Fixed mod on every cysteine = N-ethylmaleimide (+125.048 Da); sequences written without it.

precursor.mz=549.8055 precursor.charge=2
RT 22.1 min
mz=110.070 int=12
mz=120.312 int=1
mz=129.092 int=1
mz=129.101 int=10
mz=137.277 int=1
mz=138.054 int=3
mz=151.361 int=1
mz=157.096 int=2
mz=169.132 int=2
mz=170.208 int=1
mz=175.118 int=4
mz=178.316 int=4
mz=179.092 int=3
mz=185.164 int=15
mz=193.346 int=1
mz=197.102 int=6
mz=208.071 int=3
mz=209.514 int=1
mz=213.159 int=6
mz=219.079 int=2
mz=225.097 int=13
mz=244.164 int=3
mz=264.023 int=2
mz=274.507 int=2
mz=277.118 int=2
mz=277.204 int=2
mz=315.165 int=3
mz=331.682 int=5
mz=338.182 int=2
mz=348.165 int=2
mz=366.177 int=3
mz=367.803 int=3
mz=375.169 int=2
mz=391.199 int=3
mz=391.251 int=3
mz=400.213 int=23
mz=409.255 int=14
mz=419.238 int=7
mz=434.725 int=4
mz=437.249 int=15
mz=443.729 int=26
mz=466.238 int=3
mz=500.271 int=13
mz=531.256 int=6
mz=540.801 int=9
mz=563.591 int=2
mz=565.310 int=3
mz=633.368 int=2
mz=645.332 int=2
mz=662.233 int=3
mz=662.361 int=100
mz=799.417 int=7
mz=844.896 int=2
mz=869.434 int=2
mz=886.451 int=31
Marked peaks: 175.118 [y1 +R], 466.238 [y3 +YQ], 565.310 [y4 +V], 662.361 [y5 +P], 331.682 [y5^2+], 799.417 [y6 +H], 400.213 [y6^2+], 886.451 [y7 +S], 443.729 [y7^2+], 500.271 [y8^2+ +L], 213.159 [b2 +VL], 437.249 [b4 +SH], 633.368 [b6 +PV], 645.332 [y5-NH3], 434.725 [y7-H2O^2+], 419.238 [b4-H2O], 185.164 [a2], 409.255 [a4], 540.801 [precursor-H2O^2+], 197.102 [int(SH-CO)], 225.097 [int(SH)], 338.182 [int(LSH)], 391.199 [int(VYQ)], 110.070 [imm(H)]
Best match: VLSHPVYQR
Confidence: secure, 99%
Mods: none
Bonds covered: 7 of 8
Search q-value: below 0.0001
Neutral mass: 1097.596 Da
Specificity: one end was not made by the enzyme

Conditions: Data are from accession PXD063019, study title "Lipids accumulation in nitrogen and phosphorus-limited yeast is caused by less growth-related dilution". Organisms in this study: Yarrowia lipolytica and Rhodotorula toruloides. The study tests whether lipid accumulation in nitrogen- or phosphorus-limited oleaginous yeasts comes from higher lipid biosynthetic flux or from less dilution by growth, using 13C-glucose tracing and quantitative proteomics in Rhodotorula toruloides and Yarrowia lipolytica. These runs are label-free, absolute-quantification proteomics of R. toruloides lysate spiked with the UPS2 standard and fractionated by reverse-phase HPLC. Sample conditions: strain: IFO0880; material: cells; method: label-free data-dependent acquisition, Orbitrap Fusion Lumos. Digestion: trypsin. Fragmentation = HCD.